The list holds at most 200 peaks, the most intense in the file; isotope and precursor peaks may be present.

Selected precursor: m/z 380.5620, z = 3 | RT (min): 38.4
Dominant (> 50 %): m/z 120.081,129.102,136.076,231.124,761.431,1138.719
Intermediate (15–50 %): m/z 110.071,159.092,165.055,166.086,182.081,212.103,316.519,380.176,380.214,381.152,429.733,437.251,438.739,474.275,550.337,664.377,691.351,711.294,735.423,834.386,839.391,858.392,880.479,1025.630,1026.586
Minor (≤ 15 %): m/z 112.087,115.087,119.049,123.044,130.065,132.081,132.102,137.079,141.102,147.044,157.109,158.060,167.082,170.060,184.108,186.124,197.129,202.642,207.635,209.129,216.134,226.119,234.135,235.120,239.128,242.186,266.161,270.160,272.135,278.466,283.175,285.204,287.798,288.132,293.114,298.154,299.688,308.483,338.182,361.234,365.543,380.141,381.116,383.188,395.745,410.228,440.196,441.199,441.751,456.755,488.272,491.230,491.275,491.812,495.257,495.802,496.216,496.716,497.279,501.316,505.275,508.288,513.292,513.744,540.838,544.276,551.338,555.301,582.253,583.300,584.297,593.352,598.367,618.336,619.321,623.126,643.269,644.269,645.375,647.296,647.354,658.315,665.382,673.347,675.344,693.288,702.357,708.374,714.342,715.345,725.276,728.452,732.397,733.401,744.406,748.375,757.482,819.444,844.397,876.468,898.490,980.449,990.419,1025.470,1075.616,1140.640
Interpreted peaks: 761.431 -> y6 | 136.076 -> imm(Y) | 664.377 -> y5 | 182.081 -> y1 | 110.071 -> imm(H) | 437.251 -> y3 | 1026.586 -> y8 | 550.337 -> y4 | 898.490 -> y7 | 361.234 -> b3-H2O | 647.354 -> y5-NH3 | 338.182 -> y2 | 242.186 -> b2 | 112.087 -> imm(R-NH3) | 744.406 -> y6-NH3 | 137.079 -> imm(Y)+i | 551.338 -> y4+i | 665.382 -> y5+i
Leading candidate: LKHPNIVRY
Match probability: 0.50
Alternatives: IKHPNLVRY - 0.50

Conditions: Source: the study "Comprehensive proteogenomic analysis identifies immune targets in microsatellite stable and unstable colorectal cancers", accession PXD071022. Sample organism: Homo sapiens. Conditions of this sample: material: primary tumor tissue (colon); clinical group: colorectal adenocarcinoma; extract: HLA class I peptides (W6/32 immunoprecipitation). The peptides were measured without protease digestion. Measurements were performed with Orbitrap Ascend as the instrument.